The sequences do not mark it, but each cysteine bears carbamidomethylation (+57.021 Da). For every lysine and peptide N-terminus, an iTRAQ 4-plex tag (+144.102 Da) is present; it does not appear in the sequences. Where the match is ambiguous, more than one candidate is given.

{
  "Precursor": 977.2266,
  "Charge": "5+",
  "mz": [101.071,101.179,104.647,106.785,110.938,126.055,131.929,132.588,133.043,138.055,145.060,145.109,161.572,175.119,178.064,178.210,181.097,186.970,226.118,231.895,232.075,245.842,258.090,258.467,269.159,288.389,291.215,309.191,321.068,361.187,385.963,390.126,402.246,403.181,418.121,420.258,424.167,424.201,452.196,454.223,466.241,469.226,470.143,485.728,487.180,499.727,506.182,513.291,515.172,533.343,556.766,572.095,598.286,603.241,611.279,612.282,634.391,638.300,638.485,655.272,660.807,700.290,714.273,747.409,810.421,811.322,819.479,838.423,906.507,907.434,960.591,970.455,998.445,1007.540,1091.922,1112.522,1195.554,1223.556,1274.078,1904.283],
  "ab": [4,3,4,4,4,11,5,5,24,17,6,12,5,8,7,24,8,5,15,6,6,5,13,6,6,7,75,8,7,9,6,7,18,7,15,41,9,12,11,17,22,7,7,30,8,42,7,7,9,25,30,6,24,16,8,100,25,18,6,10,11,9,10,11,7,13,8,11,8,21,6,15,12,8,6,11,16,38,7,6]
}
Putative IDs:
#1 KCTCCPQPPPCCAQPTCCSSENKTESDSDTSGQTLEK: 0.90
Mods: only the fixed ones | Theoretical neutral mass: 4881.1236 Da | Share of listed intensity explained: 48% | Cleavages seen: 11 of 36 | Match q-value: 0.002 | Protein: Sperm mitochondrial-associated cysteine-rich protein (Smcp, P15265) | Location: 85-121 | Measured neutral mass: 4881.097 Da | Residues the ladder does not order: K1-C4, P6-Q7, P9-D29, G32-Q33
Labelled peaks: y1+ 291.215; y2+ 420.258; y3+ 533.343; y4+ 634.391; y6+ 819.479; y7+ 906.507; y8+ 1007.540; b4+ 838.423; b5+ 998.445; b5++ 499.727; b7+ 1223.556; b7++ 612.282; b8++ 660.807; y2-H2O+ 402.246; a4+ 810.421; a5+ 970.455; internal-CCP 418.121; internal-PPPC 452.196; internal-PPCC 515.172; internal-PPCCAQ 714.273; immonium Q 101.071; immonium C(cam) 133.043; cleaved tag 145.109

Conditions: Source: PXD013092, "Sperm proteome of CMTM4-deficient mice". Material from Mus musculus was analysed. Experimental condition: material: sperm; itraq mix: Cmtm4 knockout and wild type. Protein digestion was performed with trypsin. The data come from Q Exactive.